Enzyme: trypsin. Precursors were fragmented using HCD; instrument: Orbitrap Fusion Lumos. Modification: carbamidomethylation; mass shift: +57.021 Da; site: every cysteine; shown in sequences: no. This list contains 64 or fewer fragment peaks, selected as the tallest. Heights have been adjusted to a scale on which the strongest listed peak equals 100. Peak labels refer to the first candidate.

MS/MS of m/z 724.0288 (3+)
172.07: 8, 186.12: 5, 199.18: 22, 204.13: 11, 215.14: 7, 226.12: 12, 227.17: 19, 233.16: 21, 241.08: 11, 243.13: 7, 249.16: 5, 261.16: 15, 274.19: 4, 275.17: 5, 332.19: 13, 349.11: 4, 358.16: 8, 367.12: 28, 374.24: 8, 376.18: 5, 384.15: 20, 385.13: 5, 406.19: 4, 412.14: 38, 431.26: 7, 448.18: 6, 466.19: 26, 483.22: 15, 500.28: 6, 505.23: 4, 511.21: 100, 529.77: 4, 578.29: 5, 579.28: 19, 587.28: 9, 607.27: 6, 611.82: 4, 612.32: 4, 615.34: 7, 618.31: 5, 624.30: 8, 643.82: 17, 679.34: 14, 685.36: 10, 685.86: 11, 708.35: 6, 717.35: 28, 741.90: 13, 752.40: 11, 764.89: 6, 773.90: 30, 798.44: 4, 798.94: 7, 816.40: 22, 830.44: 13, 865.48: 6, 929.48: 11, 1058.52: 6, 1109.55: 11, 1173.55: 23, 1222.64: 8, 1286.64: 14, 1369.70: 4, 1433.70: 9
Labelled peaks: y2 = 204.13; y3 = 275.17; y4 = 332.19; y5 = 431.26; y6 = 578.29; y7 = 679.34; y8 = 816.40; y9 = 929.48; y10 = 1058.52; y10^2 = 529.77; y11 = 1173.55; y11^2 = 587.28; y12 = 1286.64; y12^2 = 643.82; y13 = 1433.70; y13^2 = 717.35; y14^2 = 773.90; y15^2 = 830.44; b2 = 241.08; b4 = 412.14; b5 = 511.21; b6 = 624.30; y2-H2O = 186.12; y7-CH4SO = 615.34; y8-CH4SO = 752.40; y9-CH4SO = 865.48; y11-CH4SO = 1109.55; y12-CH4SO = 1222.64; y12-CH4SO^2 = 611.82; y13-CH4SO = 1369.70; y13-CH4SO^2 = 685.36; y13-H2O^2 = 708.35; y14-CH4SO^2 = 741.90; y14-H2O^2 = 764.89; y15-CH4SO^2 = 798.44; b6-NH3 = 607.27; a4 = 384.15; a5 = 483.22; internal GN = 172.07; internal IL-CO = 199.18; internal EL-CO = 215.14; internal IL = 227.17; internal LF-CO = 233.16; internal EL = 243.13; internal LF = 261.16; internal IDE = 358.16; internal ILF = 374.24; internal FID = 376.18; internal FIDE = 505.23; y12-CH4SO^2 M+1 = 612.32; y13-CH4SO^2 M+1 = 685.86; y15-CH4SO^2 M+1 = 798.94
Possible identities:
* (pyro)-QEGNVILFIDELHTM(ox)VGAGK (almost certain, 99%)
Formula: C96H152N24O31S; Calculated mass: 2169.0776 Da; Share of listed intensity explained: 85%; Bond coverage: 16 of 19; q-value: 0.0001